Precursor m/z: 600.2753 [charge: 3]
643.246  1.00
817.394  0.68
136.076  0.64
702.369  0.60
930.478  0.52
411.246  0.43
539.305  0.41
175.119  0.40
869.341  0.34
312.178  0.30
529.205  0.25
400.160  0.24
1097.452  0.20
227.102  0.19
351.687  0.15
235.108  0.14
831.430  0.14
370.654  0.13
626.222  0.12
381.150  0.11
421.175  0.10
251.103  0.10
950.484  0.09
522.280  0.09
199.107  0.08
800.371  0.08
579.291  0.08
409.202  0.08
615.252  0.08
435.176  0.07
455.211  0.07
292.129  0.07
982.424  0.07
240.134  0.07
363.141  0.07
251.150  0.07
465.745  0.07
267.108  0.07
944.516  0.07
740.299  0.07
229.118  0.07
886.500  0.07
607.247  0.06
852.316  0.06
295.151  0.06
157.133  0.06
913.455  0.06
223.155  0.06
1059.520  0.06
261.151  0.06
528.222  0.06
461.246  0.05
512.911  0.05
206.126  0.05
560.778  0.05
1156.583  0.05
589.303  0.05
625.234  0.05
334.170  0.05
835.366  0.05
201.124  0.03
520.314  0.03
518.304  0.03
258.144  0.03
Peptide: DFHENPELDYQVHR, 99%
Modified residues: none | Elemental formula: C79H111N23O26 | Monoisotopic mass: 1797.8071 Da | Bonds covered: 12 of 13 | Source protein: Amidohydrolase (Pden_0610, A1AZM8) | Residues: 20-33 | Observed mass: 1797.804 Da
Labelled peaks: 643.246 [b5], 817.394 [y6], 136.076 [imm Y], 702.369 [y5], 930.478 [y7], 411.246 [y3], 539.305 [y4], 175.119 [y1], 869.341 [b7], 312.178 [y2], 529.205 [b4], 400.160 [b3], 1097.452 [b9], 227.102 [PE internal], 351.687 [y5++], 235.108 [a2], 370.654 [b6++], 626.222 [b5-NH3], 381.150 [HEN internal], 522.280 [y4-NH3], 199.107 [PE-CO internal], 800.371 [y6-NH3], 409.202 [y6++], 615.252 [a5], 435.176 [b7++], 455.211 [PELD internal], 292.129 [YQ internal], 982.424 [b8], 363.141 [HEN-H2O internal], 465.745 [y7++], 267.108 [HE internal], 740.299 [b6], 229.118 [LD internal], 852.316 [b7-NH3], 295.151 [y2-NH3], 913.455 [y7-NH3], 1059.520 [y8], 528.222 [FHEN internal], 512.911 [y12+++], 206.126 [y3++], 1156.583 [y9], 625.234 [b5-H2O], 201.124 [LD-CO internal]

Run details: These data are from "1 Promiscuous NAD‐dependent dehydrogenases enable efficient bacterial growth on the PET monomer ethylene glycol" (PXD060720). The sample derives from Paracoccus denitrificans SD1. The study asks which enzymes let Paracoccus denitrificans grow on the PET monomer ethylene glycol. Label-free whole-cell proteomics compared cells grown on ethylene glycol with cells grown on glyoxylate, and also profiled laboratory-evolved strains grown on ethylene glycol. Sample details: material: cells. For digestion, trypsin was used. Fragmentation by HCD; spectra measured on Orbitrap Exploris 480.